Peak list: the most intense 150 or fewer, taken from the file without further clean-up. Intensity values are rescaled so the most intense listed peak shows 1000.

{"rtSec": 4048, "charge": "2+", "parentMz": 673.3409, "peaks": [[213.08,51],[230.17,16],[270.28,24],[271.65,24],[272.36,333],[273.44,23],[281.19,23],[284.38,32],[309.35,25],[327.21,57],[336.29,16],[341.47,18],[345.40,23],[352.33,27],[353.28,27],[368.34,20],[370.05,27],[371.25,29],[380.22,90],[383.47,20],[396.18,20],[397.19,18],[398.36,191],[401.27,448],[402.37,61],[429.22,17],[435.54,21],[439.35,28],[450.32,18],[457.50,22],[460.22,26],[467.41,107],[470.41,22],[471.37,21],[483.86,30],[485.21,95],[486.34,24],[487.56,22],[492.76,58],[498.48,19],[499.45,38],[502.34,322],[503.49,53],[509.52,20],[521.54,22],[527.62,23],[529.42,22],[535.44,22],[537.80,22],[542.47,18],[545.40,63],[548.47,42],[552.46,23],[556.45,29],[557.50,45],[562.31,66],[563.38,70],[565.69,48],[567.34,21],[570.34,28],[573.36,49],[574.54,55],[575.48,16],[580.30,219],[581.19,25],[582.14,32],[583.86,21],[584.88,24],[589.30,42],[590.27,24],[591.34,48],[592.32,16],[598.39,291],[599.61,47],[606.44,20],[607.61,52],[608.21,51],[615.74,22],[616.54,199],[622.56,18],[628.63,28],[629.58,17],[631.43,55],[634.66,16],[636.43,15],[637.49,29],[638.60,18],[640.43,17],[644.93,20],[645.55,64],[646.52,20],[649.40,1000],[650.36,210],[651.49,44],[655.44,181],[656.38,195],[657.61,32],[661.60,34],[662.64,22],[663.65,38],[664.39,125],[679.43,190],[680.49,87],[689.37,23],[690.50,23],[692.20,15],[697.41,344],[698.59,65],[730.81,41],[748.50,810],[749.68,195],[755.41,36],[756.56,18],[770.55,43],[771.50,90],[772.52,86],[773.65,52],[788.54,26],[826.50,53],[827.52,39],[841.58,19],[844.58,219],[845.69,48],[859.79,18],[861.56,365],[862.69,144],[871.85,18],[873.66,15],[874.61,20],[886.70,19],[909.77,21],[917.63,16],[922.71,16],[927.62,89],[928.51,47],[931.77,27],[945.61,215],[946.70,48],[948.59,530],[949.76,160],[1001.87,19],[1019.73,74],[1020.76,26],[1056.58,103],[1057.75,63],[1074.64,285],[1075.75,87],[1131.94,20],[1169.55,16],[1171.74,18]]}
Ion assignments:
ion	m/z
y2 +PR	272.36
y3 +E	401.27
y4 +T	502.34
y5 +F	649.40
y6 +V	748.50
y7 +L	861.56
y8 +S	948.59
y9 +A	1019.73
y11++ +PD	616.54
b4	327.21
b5 +A	398.36
b6 +S	485.21
b7 +L	598.39
b8 +V	697.41
b10 +FT	945.61
b11 +E	1074.64
y5-H2O	631.43
b5-H2O	380.22
b7-H2O	580.30
b8-H2O	679.43
b9-H2O	826.50
b10-H2O	927.62
b11-H2O	1056.58
b9 or y7-NH3	844.58
prec-H2O++	664.39
y3 13C	402.37
b6 13C	486.34
y4 13C	503.49
b7-H2O 13C	581.19
y5 13C	650.36
b8-H2O 13C	680.49
b8 13C	698.59
y6 13C	749.68
y7 13C	862.69
b10-H2O 13C	928.51
b10 13C	946.70
y8 13C	949.76
y9 13C	1020.76
b11-H2O 13C	1057.75
b11 13C	1075.75
First choice: GGPDASLVFTEPR
ID confidence: 99%
Explained intensity: 69%; Cleavages seen: 9 of 12; From protein: Outer membrane efflux protein (MXAN_4176, Q1D4S2); Position in protein: 300-312; Organism: Myxococcus xanthus; Order not fixed by the main ion series: P3-D4, P12-R13

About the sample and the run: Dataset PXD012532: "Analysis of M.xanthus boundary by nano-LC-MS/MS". Sample species: Myxococcus xanthus DK 1622. Proteomics of Myxococcus xanthus colony boundaries formed between wild-type DK1622 and the incompatible immunity mutant ΔMXAN_0049 on agar plates. Cells from the boundary zone are compared with cells from non-boundary interaction zones (DK1622 against DK1622 and ΔMXAN_0049 against ΔMXAN_0049), with three biological replicates each. Recorded for this sample: strain: DK1622; material: colony cells from interaction zone; medium: CTT agar (1.5%); pairing: wild type with wild type (non-boundary); genotype: wild type. Digestion: trypsin. Data were collected with CID fragmentation on LTQ Orbitrap Velos. Fragment tolerance: 0.5 m/z.